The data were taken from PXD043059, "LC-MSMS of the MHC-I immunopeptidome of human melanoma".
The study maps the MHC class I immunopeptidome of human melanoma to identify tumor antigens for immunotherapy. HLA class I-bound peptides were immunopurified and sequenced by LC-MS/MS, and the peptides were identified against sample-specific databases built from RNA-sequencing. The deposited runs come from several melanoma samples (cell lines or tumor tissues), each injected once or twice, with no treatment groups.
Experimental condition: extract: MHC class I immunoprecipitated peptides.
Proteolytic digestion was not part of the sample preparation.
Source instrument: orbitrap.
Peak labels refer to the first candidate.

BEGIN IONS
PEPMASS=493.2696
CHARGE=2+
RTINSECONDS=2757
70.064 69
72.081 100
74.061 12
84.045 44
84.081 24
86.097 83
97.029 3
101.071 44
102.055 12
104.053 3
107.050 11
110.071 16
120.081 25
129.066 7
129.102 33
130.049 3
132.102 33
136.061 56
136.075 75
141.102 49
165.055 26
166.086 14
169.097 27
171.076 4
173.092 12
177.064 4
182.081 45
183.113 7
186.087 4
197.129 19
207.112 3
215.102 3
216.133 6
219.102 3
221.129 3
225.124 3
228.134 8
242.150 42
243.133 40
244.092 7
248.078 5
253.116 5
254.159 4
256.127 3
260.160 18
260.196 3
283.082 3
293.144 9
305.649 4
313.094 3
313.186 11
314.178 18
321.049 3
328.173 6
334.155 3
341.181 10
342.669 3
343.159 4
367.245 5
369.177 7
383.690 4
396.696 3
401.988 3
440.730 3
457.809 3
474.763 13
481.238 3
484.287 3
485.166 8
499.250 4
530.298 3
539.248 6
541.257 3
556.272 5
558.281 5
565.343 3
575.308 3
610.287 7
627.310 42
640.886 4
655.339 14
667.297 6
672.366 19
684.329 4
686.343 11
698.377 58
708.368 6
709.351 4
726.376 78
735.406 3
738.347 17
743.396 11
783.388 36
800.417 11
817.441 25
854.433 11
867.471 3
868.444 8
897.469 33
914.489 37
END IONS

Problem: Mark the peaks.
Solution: 72.081 = imm V, 86.097 = imm L/I, 726.376 = b7, 70.064 = imm P, 698.377 = a7, 141.102 = a2, 84.045 = imm Q-NH3, 101.071 = imm Q, 242.150 = y2-H2O, 627.310 = b6, 243.133 = y2-NH3, 914.489 = y8, 132.102 = y1, 897.469 = y8-NH3, 169.097 = b2, 817.441 = y7, 84.081 = imm K-NH3, 260.160 = y2, 655.339 = internal PSKDQV, 854.433 = b8, 313.186 = internal PSK, 800.417 = y7-NH3, 228.134 = a3, 610.287 = b6-NH3, 244.092 = internal DQ, 216.133 = internal SK, 708.368 = b7-H2O, 556.272 = internal PSKDQ, 343.159 = internal DQV, 709.351 = b7-NH3, 305.649 = b6-NH3²⁺, 499.250 = b5, 256.127 = b3, 481.238 = b5-H2O

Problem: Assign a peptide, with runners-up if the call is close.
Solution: APSKDQVQL [near certain]

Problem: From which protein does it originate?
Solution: Protein strawberry notch homolog 1 (SBNO1, A3KN83), residues 146 to 154.

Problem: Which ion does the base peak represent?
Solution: m/z 72.081 represents imm V, namely the immonium ion of valine.

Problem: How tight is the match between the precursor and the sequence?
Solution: Calc. m/z 493.2693, error +0.6 ppm.

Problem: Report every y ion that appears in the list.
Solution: y1, y2, y7 and y8.